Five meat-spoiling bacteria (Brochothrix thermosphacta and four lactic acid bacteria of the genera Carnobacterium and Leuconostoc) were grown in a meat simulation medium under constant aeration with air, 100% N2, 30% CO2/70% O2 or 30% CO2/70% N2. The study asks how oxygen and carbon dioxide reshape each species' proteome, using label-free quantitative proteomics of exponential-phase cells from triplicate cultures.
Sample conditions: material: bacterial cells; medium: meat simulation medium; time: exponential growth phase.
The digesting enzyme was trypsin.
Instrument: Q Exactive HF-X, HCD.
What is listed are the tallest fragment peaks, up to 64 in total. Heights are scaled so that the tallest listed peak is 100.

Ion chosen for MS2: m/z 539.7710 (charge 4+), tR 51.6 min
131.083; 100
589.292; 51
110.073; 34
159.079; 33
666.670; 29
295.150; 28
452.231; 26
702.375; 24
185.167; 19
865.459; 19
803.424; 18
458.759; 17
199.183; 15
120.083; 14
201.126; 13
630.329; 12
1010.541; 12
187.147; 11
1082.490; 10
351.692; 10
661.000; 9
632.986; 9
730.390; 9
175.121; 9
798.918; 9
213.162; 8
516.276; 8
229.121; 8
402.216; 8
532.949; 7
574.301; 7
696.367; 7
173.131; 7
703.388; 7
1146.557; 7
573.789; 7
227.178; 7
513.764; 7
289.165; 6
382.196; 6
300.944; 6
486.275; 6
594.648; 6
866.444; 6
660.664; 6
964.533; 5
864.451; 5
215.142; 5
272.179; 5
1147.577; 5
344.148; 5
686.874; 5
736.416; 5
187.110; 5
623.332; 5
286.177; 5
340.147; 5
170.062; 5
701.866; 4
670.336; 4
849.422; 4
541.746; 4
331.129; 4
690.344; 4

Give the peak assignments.
110.073 H immonium | 131.083 a2 | 159.079 b2 | 173.131 int SI-28 | 175.121 y1 | 187.147 int LT-28 | 199.183 int II-28 | 201.126 int SI | 215.142 int LT | 227.178 int II | 229.121 int ID | 289.165 y2 | 295.150 y4^2 | 331.129 int TDN | 340.147 b7-18^2 | 344.148 int IDD | 351.692 y5^2 | 402.216 y6^2 | 452.231 y3 | 458.759 y7^2 | 516.276 y8^2 | 532.949 y13^3 | 573.789 y9^2 | 589.292 y4 | 594.648 y15^3 | 630.329 y10^2 | 632.986 y16^3 | 666.670 y17^3 | 686.874 y11^2 | 690.344 y18^3 | 702.375 y5 | 730.390 y12^2 | 798.918 y13^2 | 803.424 y6 | 1146.557 y9

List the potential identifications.
SATDNAHSIIDDLTIHYNR
Confidence: confident